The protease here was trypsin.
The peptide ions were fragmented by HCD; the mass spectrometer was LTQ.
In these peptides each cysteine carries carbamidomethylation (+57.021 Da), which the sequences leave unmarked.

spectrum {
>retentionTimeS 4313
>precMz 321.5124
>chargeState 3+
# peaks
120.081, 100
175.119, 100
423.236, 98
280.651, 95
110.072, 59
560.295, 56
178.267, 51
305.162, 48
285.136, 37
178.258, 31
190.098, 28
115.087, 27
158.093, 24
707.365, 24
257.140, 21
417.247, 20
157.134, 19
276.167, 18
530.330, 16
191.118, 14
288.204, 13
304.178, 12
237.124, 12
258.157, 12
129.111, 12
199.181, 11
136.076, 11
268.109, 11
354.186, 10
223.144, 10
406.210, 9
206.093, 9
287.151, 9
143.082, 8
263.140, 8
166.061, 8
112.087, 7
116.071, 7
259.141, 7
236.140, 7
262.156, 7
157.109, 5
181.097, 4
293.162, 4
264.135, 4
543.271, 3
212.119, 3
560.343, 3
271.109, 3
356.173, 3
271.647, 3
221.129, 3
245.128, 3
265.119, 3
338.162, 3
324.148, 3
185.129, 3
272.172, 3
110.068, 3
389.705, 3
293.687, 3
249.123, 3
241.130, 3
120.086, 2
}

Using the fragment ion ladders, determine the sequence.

Precursor record: m/z 321.5124 | charge 3+ | neutral mass 961.515 Da.

y series, C-terminal residue first, counted from water plus a proton (19.018):
y1 175.119: +156.101 = R
y2 276.167: +101.048 = T
y3 423.236: +147.069 = F
y4 560.295: +137.059 = H
y5 707.365: +147.070 = F
Mass difference, last y ion to MH+: 255.16 = a gap that could be R + V

Partial sequence: [gap 255.16]FHFTR.

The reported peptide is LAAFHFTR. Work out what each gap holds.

Gap 255.16 -> LAA (255.158)
Calculated mass 961.513 Da; observed 961.515 Da.

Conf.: 0.99
Marked peaks:
ion	m/z
y(1)	175.119
y(2)	276.167
y(3)	423.236
y(3)(2+)	212.119
y(4)	560.295
y(4)(2+)	280.651
y(5)	707.365
y(5)(2+)	354.186
y(6)(2+)	389.705
b(2)	185.129
y(1)-H2O	157.109
y(1)-NH3	158.093
y(2)-H2O	258.157
y(2)-NH3	259.141
y(3)-NH3	406.210
y(4)-NH3	543.271
y(4)-H2O(2+)	271.647
a(2)	157.134
internal AA-CO	115.087
internal AA	143.082
internal FT-CO	221.129
internal FT	249.123
internal FH-CO	257.140
internal FH	285.136
internal AFH	356.173
Imm-H	110.072
Imm-R-NH3	112.087
Imm-F	120.081